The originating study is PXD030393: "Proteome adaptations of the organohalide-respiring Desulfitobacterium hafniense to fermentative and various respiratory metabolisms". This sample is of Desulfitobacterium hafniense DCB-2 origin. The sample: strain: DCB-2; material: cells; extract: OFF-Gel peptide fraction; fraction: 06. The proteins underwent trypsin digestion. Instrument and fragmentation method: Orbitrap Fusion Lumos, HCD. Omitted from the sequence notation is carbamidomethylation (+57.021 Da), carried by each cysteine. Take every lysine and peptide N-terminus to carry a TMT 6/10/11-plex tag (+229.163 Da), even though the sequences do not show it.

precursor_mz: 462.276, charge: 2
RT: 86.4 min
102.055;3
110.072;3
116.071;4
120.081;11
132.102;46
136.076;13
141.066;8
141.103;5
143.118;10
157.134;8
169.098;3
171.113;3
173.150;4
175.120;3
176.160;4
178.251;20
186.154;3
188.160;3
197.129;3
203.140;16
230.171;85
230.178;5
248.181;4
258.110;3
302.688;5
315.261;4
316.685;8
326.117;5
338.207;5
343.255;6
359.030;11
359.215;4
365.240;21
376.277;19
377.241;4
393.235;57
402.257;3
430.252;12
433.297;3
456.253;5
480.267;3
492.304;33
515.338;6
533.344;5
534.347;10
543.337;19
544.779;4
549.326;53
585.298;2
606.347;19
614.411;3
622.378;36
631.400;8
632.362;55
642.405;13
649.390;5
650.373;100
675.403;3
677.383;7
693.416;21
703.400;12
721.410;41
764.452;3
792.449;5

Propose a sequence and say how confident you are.
YVGTAAL
Assignment confidence: 0.98

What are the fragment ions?
132.102 [y1], 136.076 [immonium Y], 203.140 [y2], 230.171 [intact tag], 365.240 [a1], 393.235 [b1], 492.304 [b2], 549.326 [b3], 622.378 [a4], 632.362 [b4-H2O], 650.373 [b4], 693.416 [a5], 703.400 [b5-H2O], 721.410 [b5], 764.452 [a6], 792.449 [b6]

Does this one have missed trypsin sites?
It has none.

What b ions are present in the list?
b1, b2, b3, b4, b5 and b6.

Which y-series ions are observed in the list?
y1 and y2.